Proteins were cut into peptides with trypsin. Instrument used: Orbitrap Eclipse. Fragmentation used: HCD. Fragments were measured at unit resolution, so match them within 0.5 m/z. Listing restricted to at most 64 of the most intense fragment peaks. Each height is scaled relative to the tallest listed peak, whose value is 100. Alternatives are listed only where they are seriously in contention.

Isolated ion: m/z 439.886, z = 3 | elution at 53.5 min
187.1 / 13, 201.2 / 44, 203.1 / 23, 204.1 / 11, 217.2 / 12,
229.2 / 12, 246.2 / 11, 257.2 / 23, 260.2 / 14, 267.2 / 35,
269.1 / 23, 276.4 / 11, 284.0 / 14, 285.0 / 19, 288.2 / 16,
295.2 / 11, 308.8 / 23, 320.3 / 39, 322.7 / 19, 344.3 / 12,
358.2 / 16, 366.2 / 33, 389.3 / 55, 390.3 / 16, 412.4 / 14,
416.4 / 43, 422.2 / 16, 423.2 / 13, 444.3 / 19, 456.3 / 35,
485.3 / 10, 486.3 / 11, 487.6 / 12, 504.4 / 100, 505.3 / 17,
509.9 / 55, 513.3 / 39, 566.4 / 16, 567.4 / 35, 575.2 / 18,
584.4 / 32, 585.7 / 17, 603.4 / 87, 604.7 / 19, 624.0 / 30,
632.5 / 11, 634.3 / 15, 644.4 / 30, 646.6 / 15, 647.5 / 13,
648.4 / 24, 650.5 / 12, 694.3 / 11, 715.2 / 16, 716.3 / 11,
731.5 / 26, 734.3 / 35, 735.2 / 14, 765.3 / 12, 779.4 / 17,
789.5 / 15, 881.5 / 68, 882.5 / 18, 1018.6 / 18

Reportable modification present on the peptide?
No, none.

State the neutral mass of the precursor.
Applying (m/z − 1.00728) × 3 yields 1316.636 Da.

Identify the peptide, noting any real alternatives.
APMHFMVDTLR
Confidence: 99%

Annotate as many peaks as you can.
504.4	y4
603.4	y5
881.5	y7
389.3	y3
509.9	y8^2+
416.4	y10^3+
456.3	b8-H2O^2+
734.3	y6
584.4	b5
624.0	y10^2+
1018.6	y8
882.5	y7 13C
505.3	y4 13C
358.2	b6^2+
390.3	y3 13C
288.2	y2
735.2	y6 13C
486.3	y4-H2O

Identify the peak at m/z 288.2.
m/z 288.2: y2, the last 2 residues (LR), charge 1+.